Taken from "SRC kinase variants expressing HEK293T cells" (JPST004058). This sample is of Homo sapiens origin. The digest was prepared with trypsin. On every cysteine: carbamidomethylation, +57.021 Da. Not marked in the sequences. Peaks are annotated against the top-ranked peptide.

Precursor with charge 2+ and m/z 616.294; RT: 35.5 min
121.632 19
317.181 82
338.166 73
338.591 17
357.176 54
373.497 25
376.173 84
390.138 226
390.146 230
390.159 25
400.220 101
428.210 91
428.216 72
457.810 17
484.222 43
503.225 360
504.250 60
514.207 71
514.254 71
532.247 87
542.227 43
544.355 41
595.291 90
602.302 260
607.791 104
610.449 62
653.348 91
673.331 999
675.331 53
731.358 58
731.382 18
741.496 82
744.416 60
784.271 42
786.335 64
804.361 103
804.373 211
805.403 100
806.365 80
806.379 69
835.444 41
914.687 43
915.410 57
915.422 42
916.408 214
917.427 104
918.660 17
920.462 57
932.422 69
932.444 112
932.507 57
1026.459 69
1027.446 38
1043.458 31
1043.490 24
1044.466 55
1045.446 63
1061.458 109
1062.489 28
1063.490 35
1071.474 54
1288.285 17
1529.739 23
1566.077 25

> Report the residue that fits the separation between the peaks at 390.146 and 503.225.
It works out to 113.079, which fits leucine or isoleucine (L/I) (residue mass 113.084).

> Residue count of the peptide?
Its length is 10 residues.

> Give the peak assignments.
y2 (390.146) | y3 (503.225) | y4 (602.302) | y5 (673.331) | y6 (804.373) | y7 (932.422) | y8 (1061.458) | b4 (428.216) | y7-NH3 (915.410) | y8-H2O (1043.458) | y8-NH3 (1044.466) | b5-NH3 (542.227) | a4 (400.220) | precursor-NH3++ (607.791)

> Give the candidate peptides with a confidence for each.
#1 GLEQMAVIY[Phospho]K (high)